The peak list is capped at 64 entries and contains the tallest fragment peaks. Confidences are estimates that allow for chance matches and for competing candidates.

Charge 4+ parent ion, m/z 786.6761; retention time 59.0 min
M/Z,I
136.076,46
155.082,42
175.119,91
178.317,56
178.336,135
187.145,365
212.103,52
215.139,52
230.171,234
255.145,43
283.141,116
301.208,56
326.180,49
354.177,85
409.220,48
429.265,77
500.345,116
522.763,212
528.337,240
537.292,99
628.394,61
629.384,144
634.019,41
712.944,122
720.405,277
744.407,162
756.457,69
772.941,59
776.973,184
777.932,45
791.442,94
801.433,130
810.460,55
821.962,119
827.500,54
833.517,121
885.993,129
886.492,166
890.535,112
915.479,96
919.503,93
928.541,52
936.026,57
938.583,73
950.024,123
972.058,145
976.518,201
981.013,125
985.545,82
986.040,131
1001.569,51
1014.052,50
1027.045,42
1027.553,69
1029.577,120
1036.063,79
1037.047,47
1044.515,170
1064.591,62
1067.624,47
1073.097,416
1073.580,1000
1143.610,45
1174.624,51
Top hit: [+229.1629]-AAGVTDGNEVAK[+229.1629]AQQATPGGAAPTIFSR
Reliability: 0.99
Calculated mass: 3142.6777 Da
Error: -0.8 ppm
Intensity explained: 65%
Cleavages seen: 19 of 27
Protein match: Adenosine 5'-monophosphoramidase HINT2 (HINT2, Q9BX68)
Position in protein: 31-58
Precursor neutral mass: 3142.675 Da
Cleavage: one end was not made by the enzyme
Matched peaks: y1 at 175.119; y3 at 409.220; y6 at 720.405; y7 at 791.442; y9 at 919.503; y10 at 976.518; y11 at 1073.580; y11++ at 537.292; y12 at 1174.624; b1 at 301.208; b3 at 429.265; b4 at 528.337; b5 at 629.384; b6 at 744.407; b7 at 801.433; b8 at 915.479; b9 at 1044.515; b13++ at 821.962; b14++ at 885.993; b15++ at 950.024; b16++ at 985.545; b17++ at 1036.063; b12-NH3++ at 777.932; b17-NH3++ at 1027.553; a4 at 500.345; PG internal at 155.082; TI-CO internal at 187.145; PGG internal at 212.103; TI internal at 215.139; PGGA internal at 283.141; PGGAA internal at 354.177; whole tag at 230.171; b14++ isotope at 886.492; b16++ isotope at 986.040

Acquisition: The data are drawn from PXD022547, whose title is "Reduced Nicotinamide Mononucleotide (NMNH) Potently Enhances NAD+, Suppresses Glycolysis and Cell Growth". The biological source of the sample is Homo sapiens. The study tests whether reduced nicotinamide mononucleotide (NMNH) raises NAD+ and NADH more strongly than NMN and how it affects glycolysis, the TCA cycle and cell growth. Proteomics of human cultured cells treated with NMNH or control used TMT sixplex labelling, so each run holds a mix of conditions, apparently split into HPLC fractions. Recorded for this sample: material: cultured cells. Proteolytic enzyme: trypsin. Fragmentation was carried out by HCD, with Orbitrap Fusion Lumos as the instrument.